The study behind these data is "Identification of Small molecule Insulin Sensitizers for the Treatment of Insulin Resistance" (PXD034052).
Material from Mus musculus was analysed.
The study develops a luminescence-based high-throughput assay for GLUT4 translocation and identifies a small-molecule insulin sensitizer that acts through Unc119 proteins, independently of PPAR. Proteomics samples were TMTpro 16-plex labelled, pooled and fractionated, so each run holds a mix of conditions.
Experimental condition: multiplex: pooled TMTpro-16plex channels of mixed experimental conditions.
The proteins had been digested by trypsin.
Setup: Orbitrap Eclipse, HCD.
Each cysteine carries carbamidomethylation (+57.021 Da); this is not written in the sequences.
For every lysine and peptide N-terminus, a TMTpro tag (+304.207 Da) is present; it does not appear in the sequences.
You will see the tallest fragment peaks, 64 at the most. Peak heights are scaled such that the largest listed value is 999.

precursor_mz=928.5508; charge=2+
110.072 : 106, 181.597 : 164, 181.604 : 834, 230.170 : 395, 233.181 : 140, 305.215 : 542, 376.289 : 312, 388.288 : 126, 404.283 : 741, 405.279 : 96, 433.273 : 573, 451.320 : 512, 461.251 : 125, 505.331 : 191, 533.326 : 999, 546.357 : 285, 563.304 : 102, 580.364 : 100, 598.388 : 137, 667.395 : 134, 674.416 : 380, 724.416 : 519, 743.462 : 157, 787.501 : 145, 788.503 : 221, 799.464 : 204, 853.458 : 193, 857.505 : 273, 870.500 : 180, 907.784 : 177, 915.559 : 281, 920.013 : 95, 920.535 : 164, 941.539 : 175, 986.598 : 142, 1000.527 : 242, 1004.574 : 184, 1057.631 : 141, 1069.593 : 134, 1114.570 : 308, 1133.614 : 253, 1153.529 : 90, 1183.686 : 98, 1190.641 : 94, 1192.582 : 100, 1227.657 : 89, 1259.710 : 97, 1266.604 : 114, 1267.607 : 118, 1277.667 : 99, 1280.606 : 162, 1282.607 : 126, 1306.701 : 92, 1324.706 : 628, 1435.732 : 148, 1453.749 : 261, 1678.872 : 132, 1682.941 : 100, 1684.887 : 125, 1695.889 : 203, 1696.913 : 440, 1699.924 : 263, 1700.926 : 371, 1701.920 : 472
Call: QLQLQAASNFK
Estimated confidence: confident
Competing matches: -
Mods: only the fixed ones
Elemental formula: C71[13C]14H140N18[15N]4O23
Calculated monoisotopic mass: 1855.0813 Da
Precursor mass error: +3.1 ppm
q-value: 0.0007
Organism: Mus musculus
Order not fixed by the main ion series: S8-N9
Peak annotations: y1+ 451.320, y2+ 598.388, y4+ 799.464, y5+ 870.500, y6+ 941.539, y7+ 1069.593, b1+ 433.273, b2+ 546.357, b3+ 674.416, b4+ 787.501, b5+ 915.559, b6+ 986.598, b7+ 1057.631, a1+ 405.279, whole tag 305.215